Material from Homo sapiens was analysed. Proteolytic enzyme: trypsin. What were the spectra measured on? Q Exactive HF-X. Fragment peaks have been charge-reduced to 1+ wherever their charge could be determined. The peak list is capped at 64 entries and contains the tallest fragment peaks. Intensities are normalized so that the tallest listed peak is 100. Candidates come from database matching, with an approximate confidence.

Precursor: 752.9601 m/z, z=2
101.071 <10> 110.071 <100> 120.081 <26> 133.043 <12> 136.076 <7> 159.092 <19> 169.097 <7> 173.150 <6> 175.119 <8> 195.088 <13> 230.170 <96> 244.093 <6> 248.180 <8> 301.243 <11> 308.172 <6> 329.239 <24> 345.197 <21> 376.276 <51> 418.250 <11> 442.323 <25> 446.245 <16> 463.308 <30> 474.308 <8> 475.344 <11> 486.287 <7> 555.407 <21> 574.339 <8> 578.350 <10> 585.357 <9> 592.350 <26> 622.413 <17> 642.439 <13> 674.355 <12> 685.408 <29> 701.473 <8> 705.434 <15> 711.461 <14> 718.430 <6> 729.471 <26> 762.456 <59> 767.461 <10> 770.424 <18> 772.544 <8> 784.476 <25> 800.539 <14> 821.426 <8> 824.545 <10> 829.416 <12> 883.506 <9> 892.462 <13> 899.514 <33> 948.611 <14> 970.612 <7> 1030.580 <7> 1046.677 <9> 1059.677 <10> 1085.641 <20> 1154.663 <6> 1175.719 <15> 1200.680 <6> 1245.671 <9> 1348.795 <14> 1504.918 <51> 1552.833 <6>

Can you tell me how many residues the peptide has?
9 residues long.

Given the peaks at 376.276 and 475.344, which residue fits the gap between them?
Measured gap 99.068 versus residue mass 99.068: a match to valine (V).

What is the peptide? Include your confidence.
[TMT6plex]-DTPLNIFVK[TMT6plex]
Probability correct: 99%

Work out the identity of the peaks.
- 376.276: y1+
- 475.344: y2+
- 622.413: y3+
- 1059.677: y7+
- 345.197: b1+
- 446.245: b2+
- 770.424: b5+
- 883.506: b6+
- 1030.580: b7+
- 418.250: a2+
- 1504.918: precursor+
- 120.081: imm(F)
- 230.170: cleaved tag

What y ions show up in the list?
y1, y2, y3 and y7.

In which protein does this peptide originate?
Protein furry homolog-like (FRYL, O94915), residues 401 to 409.